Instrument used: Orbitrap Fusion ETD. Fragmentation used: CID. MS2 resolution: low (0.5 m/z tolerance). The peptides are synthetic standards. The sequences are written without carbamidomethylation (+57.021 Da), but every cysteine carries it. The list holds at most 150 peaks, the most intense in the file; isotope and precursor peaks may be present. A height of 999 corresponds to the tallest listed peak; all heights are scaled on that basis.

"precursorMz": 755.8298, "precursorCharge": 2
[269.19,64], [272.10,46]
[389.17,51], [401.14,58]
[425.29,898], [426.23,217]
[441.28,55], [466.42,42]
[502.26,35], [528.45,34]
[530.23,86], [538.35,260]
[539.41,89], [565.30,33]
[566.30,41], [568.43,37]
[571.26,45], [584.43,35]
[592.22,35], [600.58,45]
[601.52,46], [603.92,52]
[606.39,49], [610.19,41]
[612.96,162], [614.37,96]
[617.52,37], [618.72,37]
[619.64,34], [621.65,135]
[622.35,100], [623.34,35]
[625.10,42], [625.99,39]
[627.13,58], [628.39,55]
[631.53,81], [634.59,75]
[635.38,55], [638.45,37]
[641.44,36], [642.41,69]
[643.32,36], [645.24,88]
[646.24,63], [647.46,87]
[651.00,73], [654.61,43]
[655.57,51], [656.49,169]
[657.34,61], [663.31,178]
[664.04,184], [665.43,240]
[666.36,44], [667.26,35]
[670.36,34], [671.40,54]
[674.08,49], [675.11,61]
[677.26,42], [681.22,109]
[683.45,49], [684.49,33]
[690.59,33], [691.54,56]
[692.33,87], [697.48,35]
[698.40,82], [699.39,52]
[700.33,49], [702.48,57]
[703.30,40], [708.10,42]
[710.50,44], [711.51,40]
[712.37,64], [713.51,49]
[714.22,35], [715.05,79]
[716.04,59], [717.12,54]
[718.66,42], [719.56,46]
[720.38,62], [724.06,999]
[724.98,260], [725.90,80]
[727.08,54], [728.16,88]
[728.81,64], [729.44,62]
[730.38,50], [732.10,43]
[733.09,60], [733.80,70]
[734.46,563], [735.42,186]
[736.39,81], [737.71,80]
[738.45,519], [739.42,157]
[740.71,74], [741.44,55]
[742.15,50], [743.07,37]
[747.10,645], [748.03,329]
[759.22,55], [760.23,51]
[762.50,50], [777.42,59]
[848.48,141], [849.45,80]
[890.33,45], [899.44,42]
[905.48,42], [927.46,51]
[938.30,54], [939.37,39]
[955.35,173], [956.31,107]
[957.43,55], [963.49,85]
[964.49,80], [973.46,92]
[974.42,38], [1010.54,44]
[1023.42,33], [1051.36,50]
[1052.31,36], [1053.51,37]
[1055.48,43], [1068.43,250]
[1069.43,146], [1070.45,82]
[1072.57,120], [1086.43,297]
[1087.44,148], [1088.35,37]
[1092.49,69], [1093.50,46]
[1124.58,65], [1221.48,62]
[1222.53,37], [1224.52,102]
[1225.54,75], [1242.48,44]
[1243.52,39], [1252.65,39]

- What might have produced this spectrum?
  ECEEDNPVIRSY (confidence 99%)

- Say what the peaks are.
  425.29 y3 | 747.10 precursor-H2O(2+) | 734.46 y6 | 1086.43 b9 | 538.35 y4 | 1068.43 b9-H2O | 665.43 b11(2+) | 426.23 y3 M+1 | 735.42 y6 M+1 | 663.31 b5 | 955.35 b8-H2O | 1087.44 b9 M+1 | 848.48 y7 | 956.31 b8-H2O M+1 | 1224.52 b10-H2O | 973.46 b8 | 539.41 y4 M+1 | 645.24 b5-H2O | 530.23 b4-H2O | 963.49 y8 | 849.45 y7 M+1 | 269.19 y2 | 401.14 b3-H2O | 759.22 b6-H2O | 272.10 b2-H2O | 974.42 b8 M+1

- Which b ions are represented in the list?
  b5, b8, b9 and b11.

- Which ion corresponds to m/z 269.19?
  m/z 269.19 is labelled y2, which refers to the last 2 residues (SY), charge 1+.

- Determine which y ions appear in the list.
  y2, y3, y4, y6, y7 and y8.